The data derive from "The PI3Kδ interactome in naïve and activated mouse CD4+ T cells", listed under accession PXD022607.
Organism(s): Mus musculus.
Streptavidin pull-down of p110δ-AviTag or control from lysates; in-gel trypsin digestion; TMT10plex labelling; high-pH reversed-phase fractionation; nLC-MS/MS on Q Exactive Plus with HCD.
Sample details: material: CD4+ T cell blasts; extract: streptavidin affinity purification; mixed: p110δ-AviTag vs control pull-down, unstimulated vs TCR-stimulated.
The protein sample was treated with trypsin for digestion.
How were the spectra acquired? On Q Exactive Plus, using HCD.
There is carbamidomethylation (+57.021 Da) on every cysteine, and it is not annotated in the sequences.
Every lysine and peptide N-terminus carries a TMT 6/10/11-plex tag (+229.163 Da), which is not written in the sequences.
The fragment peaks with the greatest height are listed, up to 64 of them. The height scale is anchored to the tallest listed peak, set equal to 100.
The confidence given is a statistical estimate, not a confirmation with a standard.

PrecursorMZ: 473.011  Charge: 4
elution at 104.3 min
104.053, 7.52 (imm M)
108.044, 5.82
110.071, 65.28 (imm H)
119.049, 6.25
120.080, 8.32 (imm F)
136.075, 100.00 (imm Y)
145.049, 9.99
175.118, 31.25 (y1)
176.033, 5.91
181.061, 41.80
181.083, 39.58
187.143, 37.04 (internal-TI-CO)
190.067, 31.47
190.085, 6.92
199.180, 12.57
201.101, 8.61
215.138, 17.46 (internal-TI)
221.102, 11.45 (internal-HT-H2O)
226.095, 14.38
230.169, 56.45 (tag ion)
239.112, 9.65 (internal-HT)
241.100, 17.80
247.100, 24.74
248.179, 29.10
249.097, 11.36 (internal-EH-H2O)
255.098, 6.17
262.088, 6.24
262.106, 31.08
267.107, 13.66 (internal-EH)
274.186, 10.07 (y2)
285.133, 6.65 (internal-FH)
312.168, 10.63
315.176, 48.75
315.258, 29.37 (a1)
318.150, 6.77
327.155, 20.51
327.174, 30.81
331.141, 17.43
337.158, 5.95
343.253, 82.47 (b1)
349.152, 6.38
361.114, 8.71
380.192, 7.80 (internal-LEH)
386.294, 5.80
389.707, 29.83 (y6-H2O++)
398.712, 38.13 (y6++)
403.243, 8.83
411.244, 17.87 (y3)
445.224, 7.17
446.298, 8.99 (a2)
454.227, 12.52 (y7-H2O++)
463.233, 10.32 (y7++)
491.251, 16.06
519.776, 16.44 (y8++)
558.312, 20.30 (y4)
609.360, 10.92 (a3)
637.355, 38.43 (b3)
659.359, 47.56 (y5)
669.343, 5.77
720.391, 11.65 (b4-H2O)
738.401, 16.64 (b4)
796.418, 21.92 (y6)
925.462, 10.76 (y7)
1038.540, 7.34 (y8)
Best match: IMYTILEHTFHVR
Match probability: 0.99
Modified residues: only the fixed ones | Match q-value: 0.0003